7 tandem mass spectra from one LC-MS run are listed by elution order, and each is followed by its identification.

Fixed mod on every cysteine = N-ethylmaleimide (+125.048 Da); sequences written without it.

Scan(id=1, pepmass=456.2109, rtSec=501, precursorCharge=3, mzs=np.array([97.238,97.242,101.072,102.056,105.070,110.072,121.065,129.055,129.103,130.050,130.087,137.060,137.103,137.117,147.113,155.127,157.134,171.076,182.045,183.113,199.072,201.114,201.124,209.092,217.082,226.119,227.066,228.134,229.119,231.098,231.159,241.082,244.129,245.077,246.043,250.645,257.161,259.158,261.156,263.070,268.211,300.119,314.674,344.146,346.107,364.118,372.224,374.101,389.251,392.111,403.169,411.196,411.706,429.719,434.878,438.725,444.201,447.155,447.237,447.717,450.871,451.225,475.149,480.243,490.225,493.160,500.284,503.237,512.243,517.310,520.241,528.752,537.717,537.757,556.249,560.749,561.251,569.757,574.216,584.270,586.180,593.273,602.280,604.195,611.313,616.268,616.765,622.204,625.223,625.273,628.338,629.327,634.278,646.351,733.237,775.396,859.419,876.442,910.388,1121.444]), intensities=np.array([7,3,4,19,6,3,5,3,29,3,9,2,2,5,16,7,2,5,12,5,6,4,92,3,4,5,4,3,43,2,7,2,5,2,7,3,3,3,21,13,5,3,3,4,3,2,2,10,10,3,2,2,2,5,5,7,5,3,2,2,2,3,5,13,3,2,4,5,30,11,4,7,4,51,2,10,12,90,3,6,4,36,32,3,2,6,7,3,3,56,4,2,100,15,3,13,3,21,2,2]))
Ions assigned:
m/z 101.07: imm. Q
m/z 102.06: imm. E
m/z 129.10: y(1)-H2O
m/z 130.09: y(1)-NH3
m/z 147.11: y(1)
m/z 201.12: a(2)
m/z 217.08: int ED-CO
m/z 227.07: int ED-H2O
m/z 229.12: b(2)
m/z 231.10: int TE
m/z 244.13: y(2)-NH3
m/z 245.08: int ED
m/z 250.65: y(4)-NH3^2
m/z 257.16: int QK
m/z 259.16: y(4)^2
m/z 261.16: y(2)
m/z 263.07: int DM[Oxidation]
m/z 314.67: y(5)-H2O^2
m/z 344.15: b(3)
m/z 346.11: int DM[Oxidation]T-H2O
m/z 364.12: int DM[Oxidation]T
m/z 372.22: y(3)-NH3
m/z 374.10: int EDM[Oxidation]-H2O
m/z 389.25: y(3)
m/z 392.11: int EDM[Oxidation]
m/z 429.72: y(7)-H2O^2
m/z 434.88: p-CH4SO^3
m/z 438.73: y(7)^2
m/z 480.24: y(8)-CH4SO^2
m/z 493.16: int EDM[Oxidation]T
m/z 500.28: y(4)-NH3
m/z 503.24: y(8)-H2O^2
m/z 512.24: y(8)^2
m/z 517.31: y(4)
m/z 537.76: y(9)-CH4SO^2
m/z 560.75: y(9)-H2O^2
m/z 561.25: y(9)-H2O^2 isotope
m/z 569.76: y(9)^2
m/z 574.22: b(5)-H2O
m/z 602.28: y(10)-CH4SO^2
m/z 625.27: y(10)-H2O^2
m/z 628.34: y(5)-H2O
m/z 629.33: y(5)-NH3
m/z 634.28: y(10)^2
m/z 646.35: y(5)
m/z 775.40: y(6)
m/z 859.42: y(7)-NH3
m/z 876.44: y(7)
Suggested sequence: VEDM[Oxidation]TEEQKNK
Probability correct: 99%
Not ruled out: none close
Chemical formula: C54H91N15O24S
Error: +1.9 ppm
Matched intensity: 77%
Bonds covered: 10 of 10
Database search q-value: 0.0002
Protein's organism: Drosophila melanogaster

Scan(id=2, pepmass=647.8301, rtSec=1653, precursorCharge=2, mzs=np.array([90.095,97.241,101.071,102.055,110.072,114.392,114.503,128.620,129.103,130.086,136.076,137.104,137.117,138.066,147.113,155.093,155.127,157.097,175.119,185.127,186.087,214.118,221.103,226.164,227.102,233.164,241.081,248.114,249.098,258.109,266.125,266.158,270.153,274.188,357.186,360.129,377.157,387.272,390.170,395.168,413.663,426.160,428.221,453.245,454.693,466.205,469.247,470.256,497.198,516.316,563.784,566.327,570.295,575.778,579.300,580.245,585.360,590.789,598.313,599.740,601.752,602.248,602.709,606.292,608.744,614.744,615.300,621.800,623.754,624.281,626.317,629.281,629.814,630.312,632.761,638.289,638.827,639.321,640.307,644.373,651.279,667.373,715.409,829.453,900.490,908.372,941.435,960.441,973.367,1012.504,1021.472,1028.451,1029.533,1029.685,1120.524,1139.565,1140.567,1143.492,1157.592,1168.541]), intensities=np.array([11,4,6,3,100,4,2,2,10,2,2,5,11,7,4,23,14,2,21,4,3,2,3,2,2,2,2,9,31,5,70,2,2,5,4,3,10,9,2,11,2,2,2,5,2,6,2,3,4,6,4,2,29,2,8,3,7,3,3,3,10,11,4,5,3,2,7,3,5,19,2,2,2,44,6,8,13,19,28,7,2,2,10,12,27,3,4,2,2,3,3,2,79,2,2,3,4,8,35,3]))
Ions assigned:
m/z 101.07: imm. Q
m/z 102.06: imm. E
m/z 110.07: imm. H
m/z 175.12: y(1)
m/z 186.09: int AN
m/z 248.11: b(2)-H2O
m/z 249.10: b(2)-NH3
m/z 258.11: int QE
m/z 266.13: b(2)
m/z 274.19: y(2)
m/z 377.16: b(3)-H2O
m/z 387.27: y(3)
m/z 395.17: b(3)
m/z 454.69: b(8)^2
m/z 466.21: b(4)
m/z 516.32: y(4)
m/z 570.30: y(10)-H2O^2
m/z 579.30: y(10)^2
m/z 580.25: b(5)
m/z 638.83: p-H2O^2
m/z 639.32: p-NH3^2
m/z 644.37: y(5)
m/z 651.28: b(6)
m/z 715.41: y(6)
m/z 829.45: y(7)
m/z 900.49: y(8)
m/z 1012.50: y(9)-NH3
m/z 1021.47: b(9)
m/z 1029.53: y(9)
m/z 1140.57: y(10)-NH3
m/z 1157.59: y(10)
Suggested sequence: HQEANAQELVR
Probability correct: 99%
Not ruled out: none close
Chemical formula: C53H87N19O19
Error: +2.4 ppm
Matched intensity: 60%
Bonds covered: 10 of 10
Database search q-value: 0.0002
Protein's organism: Drosophila melanogaster

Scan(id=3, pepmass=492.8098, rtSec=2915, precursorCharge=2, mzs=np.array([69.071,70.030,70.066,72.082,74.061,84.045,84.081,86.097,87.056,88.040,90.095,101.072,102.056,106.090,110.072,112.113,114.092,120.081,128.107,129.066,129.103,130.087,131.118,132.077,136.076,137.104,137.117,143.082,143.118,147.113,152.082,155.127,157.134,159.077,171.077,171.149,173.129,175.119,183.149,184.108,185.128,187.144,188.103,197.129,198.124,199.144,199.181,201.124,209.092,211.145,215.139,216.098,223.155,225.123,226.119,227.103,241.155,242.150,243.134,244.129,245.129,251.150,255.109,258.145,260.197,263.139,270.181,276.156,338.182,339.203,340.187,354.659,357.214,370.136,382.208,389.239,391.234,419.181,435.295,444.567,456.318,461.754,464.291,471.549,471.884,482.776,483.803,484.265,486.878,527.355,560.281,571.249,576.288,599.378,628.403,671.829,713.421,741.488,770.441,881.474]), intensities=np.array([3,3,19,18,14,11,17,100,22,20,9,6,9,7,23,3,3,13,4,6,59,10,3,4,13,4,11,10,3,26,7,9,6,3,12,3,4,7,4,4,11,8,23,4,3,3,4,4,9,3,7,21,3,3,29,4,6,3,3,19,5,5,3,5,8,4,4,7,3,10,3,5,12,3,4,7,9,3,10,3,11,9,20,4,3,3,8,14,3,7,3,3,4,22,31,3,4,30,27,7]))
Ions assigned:
m/z 70.07: imm. P
m/z 72.08: imm. V
m/z 74.06: imm. T
m/z 84.08: imm. K-NH3
m/z 86.10: imm. L/I
m/z 88.04: a(1)
m/z 129.10: y(1)-H2O
m/z 130.09: y(1)-NH3
m/z 147.11: y(1)
m/z 226.12: b(2)-H2O
m/z 227.10: b(2)-NH3
m/z 244.13: b(2)
m/z 260.20: y(2)
m/z 339.20: b(3)-H2O
m/z 340.19: b(3)-NH3
m/z 357.21: b(3)
m/z 435.30: y(8)^2
m/z 456.32: y(4)
m/z 483.80: p-H2O^2
m/z 527.36: y(5)
m/z 628.40: y(6)
m/z 741.49: y(7)
Suggested sequence: DKLTAPVLK
Probability correct: 99%
Not ruled out: none close
Chemical formula: C45H81N11O13
Error: +3.6 ppm
Matched intensity: 46%
Bonds covered: 7 of 8
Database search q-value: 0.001
Protein's organism: Drosophila melanogaster

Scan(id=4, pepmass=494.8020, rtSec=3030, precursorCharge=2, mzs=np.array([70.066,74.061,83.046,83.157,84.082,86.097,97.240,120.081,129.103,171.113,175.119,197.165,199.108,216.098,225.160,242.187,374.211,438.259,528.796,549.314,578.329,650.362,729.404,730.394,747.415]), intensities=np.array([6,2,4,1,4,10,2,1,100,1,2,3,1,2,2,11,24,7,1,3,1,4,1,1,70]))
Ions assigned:
m/z 70.07: imm. P
m/z 74.06: imm. T
m/z 84.08: imm. K-NH3
m/z 86.10: imm. L/I
m/z 120.08: imm. F
m/z 171.11: int PT-CO
m/z 175.12: y(1)
m/z 199.11: int PT
m/z 225.16: b(2)-NH3
m/z 242.19: b(2)
m/z 374.21: y(6)^2
m/z 438.26: y(7)^2
m/z 549.31: y(4)
m/z 650.36: y(5)
m/z 729.40: y(6)-H2O
m/z 730.39: y(6)-NH3
m/z 747.42: y(6)
Suggested sequence: IKPTFNIR
Probability correct: 99%
Not ruled out: none close
Chemical formula: C46H77N13O11
Error: +2.9 ppm
Matched intensity: 57%
Bonds covered: 5 of 7
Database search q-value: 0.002
Protein's organism: Drosophila melanogaster

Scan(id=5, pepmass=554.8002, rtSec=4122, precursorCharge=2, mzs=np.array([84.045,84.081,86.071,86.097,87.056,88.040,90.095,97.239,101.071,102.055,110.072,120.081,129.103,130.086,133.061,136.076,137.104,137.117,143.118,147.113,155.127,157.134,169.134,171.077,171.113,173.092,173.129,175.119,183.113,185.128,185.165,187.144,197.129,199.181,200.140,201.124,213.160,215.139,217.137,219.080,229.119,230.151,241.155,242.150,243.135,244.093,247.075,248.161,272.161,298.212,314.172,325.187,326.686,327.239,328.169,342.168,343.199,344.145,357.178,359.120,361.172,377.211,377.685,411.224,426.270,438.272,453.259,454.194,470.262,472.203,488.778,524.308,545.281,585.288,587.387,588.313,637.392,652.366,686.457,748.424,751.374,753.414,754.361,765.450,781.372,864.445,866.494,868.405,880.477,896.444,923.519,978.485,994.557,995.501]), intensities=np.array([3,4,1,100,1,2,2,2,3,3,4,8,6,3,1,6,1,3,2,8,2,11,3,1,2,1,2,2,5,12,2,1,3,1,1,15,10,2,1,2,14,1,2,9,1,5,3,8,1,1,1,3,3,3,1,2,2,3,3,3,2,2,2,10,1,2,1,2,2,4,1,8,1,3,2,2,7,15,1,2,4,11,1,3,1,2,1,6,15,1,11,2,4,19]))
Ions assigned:
m/z 84.05: imm. Q-NH3
m/z 84.08: imm. K-NH3
m/z 86.10: imm. L/I
m/z 88.04: imm. D
m/z 101.07: imm. Q
m/z 129.10: y(1)-H2O
m/z 130.09: y(1)-NH3
m/z 136.08: imm. Y
m/z 147.11: y(1)
m/z 201.12: a(2)
m/z 229.12: b(2)
m/z 230.15: y(2)-H2O
m/z 242.15: int QI
m/z 244.09: int DQ
m/z 248.16: y(2)
m/z 344.15: b(3)
m/z 357.18: int DQI
m/z 359.12: int DDQ
m/z 411.22: y(3)
m/z 454.19: b(4)-H2O
m/z 470.26: int DQIL
m/z 472.20: b(4)
m/z 524.31: y(4)
m/z 585.29: b(5)
m/z 637.39: y(5)
m/z 748.42: y(6)-NH3
m/z 765.45: y(6)
m/z 880.48: y(7)
m/z 978.49: y(8)-NH3
m/z 995.50: y(8)
Suggested sequence: IDDQILYTK
Probability correct: 99%
Not ruled out: none close
Chemical formula: C50H81N11O17
Error: +4.2 ppm
Matched intensity: 59%
Bonds covered: 8 of 8
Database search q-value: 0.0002

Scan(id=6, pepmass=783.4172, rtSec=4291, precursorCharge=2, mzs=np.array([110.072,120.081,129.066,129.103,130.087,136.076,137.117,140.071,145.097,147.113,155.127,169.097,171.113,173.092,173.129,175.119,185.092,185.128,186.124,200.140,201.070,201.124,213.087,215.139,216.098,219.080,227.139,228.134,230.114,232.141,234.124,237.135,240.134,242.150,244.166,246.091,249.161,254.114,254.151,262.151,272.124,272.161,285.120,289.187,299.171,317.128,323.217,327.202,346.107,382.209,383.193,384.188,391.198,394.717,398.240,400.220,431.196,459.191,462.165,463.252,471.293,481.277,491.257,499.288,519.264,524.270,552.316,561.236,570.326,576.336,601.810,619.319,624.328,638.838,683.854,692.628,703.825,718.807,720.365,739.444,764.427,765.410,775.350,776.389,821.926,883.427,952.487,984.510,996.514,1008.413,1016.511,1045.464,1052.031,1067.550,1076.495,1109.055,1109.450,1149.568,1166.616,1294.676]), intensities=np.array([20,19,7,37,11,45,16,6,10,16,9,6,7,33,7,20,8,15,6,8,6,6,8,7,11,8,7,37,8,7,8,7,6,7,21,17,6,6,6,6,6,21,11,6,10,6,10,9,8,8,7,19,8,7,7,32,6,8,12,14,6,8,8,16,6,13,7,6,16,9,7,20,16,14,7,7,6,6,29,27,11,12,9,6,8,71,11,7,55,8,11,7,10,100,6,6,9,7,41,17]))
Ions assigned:
m/z 136.08: imm. Y
m/z 145.10: a(2)
m/z 171.11: int AV
m/z 173.09: b(2)
m/z 175.12: y(1)
m/z 185.13: int AI
m/z 200.14: int VQ-CO
m/z 228.13: int VQ
m/z 230.11: int TQ
m/z 244.17: a(3)
m/z 254.15: b(3)-H2O
m/z 262.15: y(2)
m/z 272.16: b(3)
m/z 299.17: int AVQ
m/z 327.20: int VQV
m/z 382.21: b(4)-H2O
m/z 383.19: b(4)-NH3
m/z 398.24: int AVQV
m/z 400.22: b(4)
m/z 471.29: a(5)
m/z 481.28: b(5)-H2O
m/z 491.26: y(4)
m/z 499.29: b(5)
m/z 552.32: b(6)-H2O
m/z 570.33: b(6)
m/z 619.32: y(5)
m/z 638.84: y(11)-H2O^2
m/z 720.37: y(6)
m/z 883.43: y(7)
m/z 996.51: y(8)
m/z 1067.55: y(9)
m/z 1166.62: y(10)
m/z 1294.68: y(11)
Suggested sequence: TAVQVAIYTQQTSR
Probability correct: 99%
Not ruled out: none close
Chemical formula: C67H112N20O23
Error: -0.7 ppm
Matched intensity: 53%
Bonds covered: 11 of 13
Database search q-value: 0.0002

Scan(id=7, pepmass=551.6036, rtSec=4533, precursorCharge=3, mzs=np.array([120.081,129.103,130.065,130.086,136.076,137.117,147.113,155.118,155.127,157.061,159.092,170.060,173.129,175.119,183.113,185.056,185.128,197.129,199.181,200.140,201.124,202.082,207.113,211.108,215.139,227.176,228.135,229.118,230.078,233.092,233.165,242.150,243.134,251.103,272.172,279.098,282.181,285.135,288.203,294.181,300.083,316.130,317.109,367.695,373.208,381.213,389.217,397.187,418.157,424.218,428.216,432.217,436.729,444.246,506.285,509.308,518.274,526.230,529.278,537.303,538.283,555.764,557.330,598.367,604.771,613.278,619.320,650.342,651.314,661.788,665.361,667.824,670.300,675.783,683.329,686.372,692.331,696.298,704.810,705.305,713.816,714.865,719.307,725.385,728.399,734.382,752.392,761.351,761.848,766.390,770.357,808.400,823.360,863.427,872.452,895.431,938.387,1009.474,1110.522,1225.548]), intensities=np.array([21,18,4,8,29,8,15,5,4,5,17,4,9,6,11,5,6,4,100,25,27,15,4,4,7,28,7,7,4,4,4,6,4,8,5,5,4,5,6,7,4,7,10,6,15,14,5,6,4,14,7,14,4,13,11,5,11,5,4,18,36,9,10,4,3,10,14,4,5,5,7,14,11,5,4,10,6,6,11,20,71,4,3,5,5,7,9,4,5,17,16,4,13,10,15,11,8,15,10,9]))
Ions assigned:
m/z 120.08: imm. F
m/z 129.10: y(1)-H2O
m/z 130.09: y(1)-NH3
m/z 147.11: y(1)
m/z 173.13: int LS-CO
m/z 183.11: int LS-H2O
m/z 199.18: a(2)
m/z 201.12: int LS
m/z 202.08: int SN
m/z 227.18: b(2)
m/z 230.08: int ND
m/z 294.18: y(2)
m/z 317.11: int SND
m/z 381.21: y(3)
m/z 418.16: int SNDT
m/z 518.27: y(4)
m/z 555.76: y(9)^2
m/z 604.77: y(10)-NH3^2
m/z 613.28: y(10)^2
m/z 619.32: y(5)
m/z 661.79: y(11)-NH3^2
m/z 670.30: y(11)^2
m/z 704.81: y(12)-H2O^2
m/z 705.31: y(12)-NH3^2
m/z 713.82: y(12)^2
m/z 761.35: y(13)-H2O^2
m/z 761.85: y(13)-NH3^2
m/z 766.39: y(6)
m/z 770.36: y(13)^2
m/z 895.43: y(7)
m/z 1009.47: y(8)
m/z 1110.52: y(9)
m/z 1225.55: y(10)
Suggested sequence: LLSNDTNEFTHSFK
Probability correct: 99%
Not ruled out: none close
Chemical formula: C73H109N19O25
Error: +2.9 ppm
Matched intensity: 51%
Bonds covered: 13 of 13
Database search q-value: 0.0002
Protein's organism: Drosophila melanogaster
Likely interfering peptide: EVWEIAPEK [z=2] - b(2) 229.12, y(3) 373.21, y(4) 444.25, y(5) 557.33, y(6) 686.37, y(7) 872.45

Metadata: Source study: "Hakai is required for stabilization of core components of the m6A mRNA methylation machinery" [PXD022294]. This one is from Drosophila melanogaster. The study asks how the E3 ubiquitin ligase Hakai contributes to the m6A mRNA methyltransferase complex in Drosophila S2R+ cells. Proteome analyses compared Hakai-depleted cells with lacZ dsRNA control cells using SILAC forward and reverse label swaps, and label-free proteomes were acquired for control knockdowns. Experimental condition: strain: S2R+; material: cells; silac mix: Hakai knockdown (heavy) vs lacZ control knockdown (light), forward. The protein sample was treated with trypsin for digestion. Acquisition details: instrument Q Exactive Plus, fragmentation HCD.